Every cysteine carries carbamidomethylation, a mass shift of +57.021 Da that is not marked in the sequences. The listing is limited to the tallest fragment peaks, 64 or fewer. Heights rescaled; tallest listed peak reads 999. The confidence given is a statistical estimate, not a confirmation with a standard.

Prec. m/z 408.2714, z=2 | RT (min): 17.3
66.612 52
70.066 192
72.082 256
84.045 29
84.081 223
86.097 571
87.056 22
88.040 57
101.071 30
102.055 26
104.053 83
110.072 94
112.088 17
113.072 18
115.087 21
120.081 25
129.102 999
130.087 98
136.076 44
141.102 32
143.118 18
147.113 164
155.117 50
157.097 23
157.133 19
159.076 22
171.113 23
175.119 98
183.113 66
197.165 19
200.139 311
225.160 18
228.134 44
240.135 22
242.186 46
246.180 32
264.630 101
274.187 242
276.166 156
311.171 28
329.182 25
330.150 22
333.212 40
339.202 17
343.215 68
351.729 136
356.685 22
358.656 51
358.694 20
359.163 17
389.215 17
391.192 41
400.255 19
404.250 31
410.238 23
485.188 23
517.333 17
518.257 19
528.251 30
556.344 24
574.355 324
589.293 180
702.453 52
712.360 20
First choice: LKGLASVK (prob. 99%)
Formula: C37H70N10O10 | Theoretical neutral mass: 814.5276 Da | Error: +0.7 ppm | Matched intensity: 56% | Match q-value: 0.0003 | Measured neutral mass: 814.528 Da | Order not shown by the fragments: none
Assignments: 72.082 = immonium V; 84.081 = immonium K-NH3; 86.097 = immonium L/I; 129.102 = y1-H2O; 130.087 = y1-NH3; 147.113 = y1; 225.160 = b2-NH3; 242.186 = b2; 246.180 = y2; 329.182 = int. GLAS; 333.212 = y3; 343.215 = y7-NH3²⁺; 351.729 = y7²⁺; 404.250 = y4; 517.333 = y5; 556.344 = y6-H2O; 574.355 = y6; 702.453 = y7

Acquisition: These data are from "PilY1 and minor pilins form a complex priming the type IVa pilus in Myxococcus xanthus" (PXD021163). The origin of the sample is Myxococcus xanthus DK 1622. The protease here was trypsin. Instrument | Q Exactive.